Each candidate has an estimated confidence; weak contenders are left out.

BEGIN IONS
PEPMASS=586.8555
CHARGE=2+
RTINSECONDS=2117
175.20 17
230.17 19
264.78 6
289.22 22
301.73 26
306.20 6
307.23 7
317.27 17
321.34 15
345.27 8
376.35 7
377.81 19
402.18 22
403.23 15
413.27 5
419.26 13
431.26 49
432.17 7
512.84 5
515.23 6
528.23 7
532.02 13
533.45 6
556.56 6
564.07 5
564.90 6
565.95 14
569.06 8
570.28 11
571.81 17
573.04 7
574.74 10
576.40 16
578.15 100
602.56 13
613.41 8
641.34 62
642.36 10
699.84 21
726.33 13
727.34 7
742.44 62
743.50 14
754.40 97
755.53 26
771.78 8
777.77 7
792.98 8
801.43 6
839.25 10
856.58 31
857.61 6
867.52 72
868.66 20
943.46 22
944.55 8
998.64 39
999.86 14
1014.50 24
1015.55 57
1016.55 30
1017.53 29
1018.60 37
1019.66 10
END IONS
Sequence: (tmt)-SNPLILMR
Conf.: 99%
Alternatives: -
Modified residues: a TMT 6/10/11-plex tag on the N-terminus
Formula: C49[13C]4H94N13[15N]O13S
Theoretical neutral mass: 1171.6950 Da
Precursor mass error: +1.2 ppm
Cleavages seen: 7 of 7
Protein match: Tyrosine-protein kinase transmembrane receptor ROR2 (ROR2, Q01974)
Protein's organism: Homo sapiens
Fragment ions: 175.20 is y1; 289.22 is a1; 306.20 is y2; 317.27 is b1; 402.18 is y3-NH3; 413.27 is b2-H2O; 419.26 is y3; 431.26 is b2; 432.17 is b2 iso1; 515.23 is y4-NH3; 528.23 is b3; 578.15 is p-H2O++; 613.41 is a4; 641.34 is b4; 642.36 is b4 iso1; 742.44 is y6; 743.50 is y6 iso1; 754.40 is b5; 755.53 is b5 iso1; 856.58 is y7; 857.61 is y7 iso1; 867.52 is b6; 868.66 is b6 iso1; 998.64 is b7

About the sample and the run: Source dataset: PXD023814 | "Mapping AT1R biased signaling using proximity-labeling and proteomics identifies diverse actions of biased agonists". The sample was sourced from Homo sapiens. Doxycycline-induced AT1R-APEX cells, biotin-phenol/H2O2 labeling, TCA precipitation, streptavidin enrichment, LysC/trypsin on-bead digestion, SL-TMT labeling and pooling, Sep-Pak C18; Orbitrap Fusion / Fusion Lumos LC-MS/MS. Proteins were cut into peptides with trypsin. The peptide ions were fragmented by CID. The fragment scans are low resolution (about ±0.5 m/z).